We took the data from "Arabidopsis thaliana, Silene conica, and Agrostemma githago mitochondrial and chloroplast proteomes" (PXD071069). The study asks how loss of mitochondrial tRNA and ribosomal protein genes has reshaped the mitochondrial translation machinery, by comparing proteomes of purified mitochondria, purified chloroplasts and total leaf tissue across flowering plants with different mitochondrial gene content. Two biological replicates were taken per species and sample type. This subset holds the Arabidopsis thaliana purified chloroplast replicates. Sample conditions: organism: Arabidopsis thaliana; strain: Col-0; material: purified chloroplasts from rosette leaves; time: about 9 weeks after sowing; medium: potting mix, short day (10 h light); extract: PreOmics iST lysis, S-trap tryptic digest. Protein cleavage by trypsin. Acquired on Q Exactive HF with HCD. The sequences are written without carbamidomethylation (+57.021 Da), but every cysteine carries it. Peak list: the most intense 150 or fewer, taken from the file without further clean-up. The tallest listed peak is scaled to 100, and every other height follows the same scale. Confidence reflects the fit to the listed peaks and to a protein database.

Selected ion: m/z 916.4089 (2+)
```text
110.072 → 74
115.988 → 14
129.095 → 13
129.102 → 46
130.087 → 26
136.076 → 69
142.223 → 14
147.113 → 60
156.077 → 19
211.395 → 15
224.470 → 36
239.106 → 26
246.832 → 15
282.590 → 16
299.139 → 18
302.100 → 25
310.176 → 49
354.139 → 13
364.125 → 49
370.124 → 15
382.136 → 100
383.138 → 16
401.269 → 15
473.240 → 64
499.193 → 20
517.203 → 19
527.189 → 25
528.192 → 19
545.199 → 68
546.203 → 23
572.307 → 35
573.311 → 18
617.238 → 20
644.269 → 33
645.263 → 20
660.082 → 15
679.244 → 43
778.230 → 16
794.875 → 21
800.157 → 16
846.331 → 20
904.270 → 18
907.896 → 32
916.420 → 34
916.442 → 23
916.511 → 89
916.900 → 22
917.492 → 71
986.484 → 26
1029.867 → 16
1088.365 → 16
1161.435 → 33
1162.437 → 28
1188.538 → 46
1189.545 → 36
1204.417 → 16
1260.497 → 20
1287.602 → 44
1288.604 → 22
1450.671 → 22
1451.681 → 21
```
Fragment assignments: 147.113 = y1 +K, 310.176 = y2 +Y, 473.240 = y3 +Y, 572.307 = y4 +V, 986.484 = y8, 1188.538 = y10 +SD, 1287.602 = y11 +V, 1450.671 = y12 +Y, 382.136 = b3 +EDH, 545.199 = b4 +Y, 644.269 = b5 +V, 846.331 = b7 +SD, 1161.435 = b10 +EGE, 1260.497 = b11 +V, 129.102 = y1-18, 130.087 = y1-17, 364.125 = b3-18, 527.189 = b4-18, 354.139 = a3, 517.203 = a4, 907.896 = precursor-17^2, 302.100 = internal-DEG, 110.072 = imm H, 136.076 = imm Y, 383.138 = b3 isotope, 546.203 = b4 isotope, 573.311 = y4 isotope, 1162.437 = b10 isotope, 1189.545 = y10 isotope, 1288.604 = y11 isotope, 1451.681 = y12 isotope
Proposed peptide: EDHYVSDEGEVVYYK
Certainty: 99%
Theoretical neutral mass: 1830.7948 Da; Precursor mass error: +4.6 ppm; Share of listed intensity explained: 62%; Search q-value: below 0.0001; Measured neutral mass: 1830.803 Da; Residues whose order the peaks leave open: E1-H3, S6-D7, E8-E10